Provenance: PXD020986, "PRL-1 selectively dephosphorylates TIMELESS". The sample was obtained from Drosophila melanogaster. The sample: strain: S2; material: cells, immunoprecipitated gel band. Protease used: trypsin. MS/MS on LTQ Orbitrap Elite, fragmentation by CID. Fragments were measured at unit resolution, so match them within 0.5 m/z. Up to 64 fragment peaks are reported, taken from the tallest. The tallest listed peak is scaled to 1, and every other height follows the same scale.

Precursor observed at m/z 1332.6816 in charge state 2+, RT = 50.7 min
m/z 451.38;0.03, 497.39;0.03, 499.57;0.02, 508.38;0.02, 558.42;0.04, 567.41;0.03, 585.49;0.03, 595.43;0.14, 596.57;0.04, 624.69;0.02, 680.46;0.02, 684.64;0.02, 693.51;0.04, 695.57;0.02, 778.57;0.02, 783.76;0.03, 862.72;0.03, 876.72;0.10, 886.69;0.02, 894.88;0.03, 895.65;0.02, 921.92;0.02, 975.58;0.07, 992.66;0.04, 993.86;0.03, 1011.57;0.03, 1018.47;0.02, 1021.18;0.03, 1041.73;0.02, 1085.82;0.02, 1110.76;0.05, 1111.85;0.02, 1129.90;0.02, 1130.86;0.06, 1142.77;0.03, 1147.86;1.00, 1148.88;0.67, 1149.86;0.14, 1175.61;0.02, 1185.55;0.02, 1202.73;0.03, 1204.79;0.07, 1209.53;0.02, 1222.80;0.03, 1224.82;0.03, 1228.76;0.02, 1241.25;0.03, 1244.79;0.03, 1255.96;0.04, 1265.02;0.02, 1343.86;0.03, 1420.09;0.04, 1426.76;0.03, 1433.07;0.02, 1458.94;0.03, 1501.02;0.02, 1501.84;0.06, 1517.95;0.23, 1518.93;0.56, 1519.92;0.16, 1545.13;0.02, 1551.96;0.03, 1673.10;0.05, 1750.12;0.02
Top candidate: FFNSKPVTAPAELDPPKTEPPEPR
Assignment confidence: 90%
Also possible: nothing close
Modifications: none
Elemental formula: C122H186N30O37
Calculated mass: 2663.3595 Da
Mass error: -4.1 ppm
Intensity explained: 50%
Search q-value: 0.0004
Protein: Period circadian protein (per, P07663)
Organism: Drosophila melanogaster
Residues whose order the peaks leave open: F1-K5, P6-A9, P10-D14, P15-E19, P20-R24
Peak identities:
y5 595.43
a6 693.51
b9-NH3 975.58
b9 992.66
y19 2+ 1021.18
b11-H2O 1142.77
y10 1147.86
y10 M+1 1148.88
y11-H2O 1244.79
b14-NH3 1501.02
b14 1517.95
y15 1673.10